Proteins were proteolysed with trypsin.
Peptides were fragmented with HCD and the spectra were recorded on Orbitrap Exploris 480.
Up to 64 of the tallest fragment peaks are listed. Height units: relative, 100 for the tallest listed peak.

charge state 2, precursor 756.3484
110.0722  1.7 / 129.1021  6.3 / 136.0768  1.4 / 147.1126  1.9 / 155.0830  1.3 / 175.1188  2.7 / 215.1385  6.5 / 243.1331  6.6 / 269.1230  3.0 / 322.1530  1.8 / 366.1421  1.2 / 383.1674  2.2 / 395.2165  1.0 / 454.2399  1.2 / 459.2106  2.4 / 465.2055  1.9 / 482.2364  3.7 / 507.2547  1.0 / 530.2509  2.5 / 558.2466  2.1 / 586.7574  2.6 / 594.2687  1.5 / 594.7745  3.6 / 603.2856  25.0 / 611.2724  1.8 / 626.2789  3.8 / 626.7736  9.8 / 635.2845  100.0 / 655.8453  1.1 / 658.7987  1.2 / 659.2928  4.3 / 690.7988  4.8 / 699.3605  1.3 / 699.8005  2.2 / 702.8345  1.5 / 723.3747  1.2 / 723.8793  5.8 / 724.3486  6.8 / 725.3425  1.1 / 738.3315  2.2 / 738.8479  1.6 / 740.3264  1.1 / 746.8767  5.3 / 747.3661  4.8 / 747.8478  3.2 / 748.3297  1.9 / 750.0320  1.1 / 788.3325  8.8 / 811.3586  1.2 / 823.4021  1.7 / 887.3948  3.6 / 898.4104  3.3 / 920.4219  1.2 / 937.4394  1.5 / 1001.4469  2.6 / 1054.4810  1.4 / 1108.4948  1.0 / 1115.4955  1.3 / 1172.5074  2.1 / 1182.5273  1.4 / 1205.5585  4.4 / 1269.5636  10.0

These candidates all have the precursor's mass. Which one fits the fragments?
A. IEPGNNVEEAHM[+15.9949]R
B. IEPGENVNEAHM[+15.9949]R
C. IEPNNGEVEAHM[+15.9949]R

IEPGNNVEEAHM[+15.9949]R, listed as A.

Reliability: firm
Assigned peaks: 635.2845 -> y11(2+), 603.2856 -> y11-CH4SO(2+), 1269.5636 -> y11, 626.7736 -> y11-NH3(2+), 788.3325 -> y6, 724.3486 -> b7, 243.1331 -> b2, 215.1385 -> a2, 690.7988 -> y12-H2O(2+), 1205.5585 -> y11-CH4SO, 659.2928 -> y5, 626.2789 -> y11-H2O(2+), 482.2364 -> internal-PGNNV, 887.3948 -> y7, 269.1230 -> internal-PGN, 175.1188 -> y1, 586.7574 -> y10(2+), 1001.4469 -> y8, 530.2509 -> y4, 459.2106 -> y3, 383.1674 -> internal-PGNN, 699.8005 -> y12(2+), 1172.5074 -> y10, 558.2466 -> y9(2+), 611.2724 -> internal-PGNNVE, 322.1530 -> y2, 110.0722 -> immonium H, 823.4021 -> y7-CH4SO, 937.4394 -> y8-CH4SO, 1115.4955 -> y9, 395.2165 -> y3-CH4SO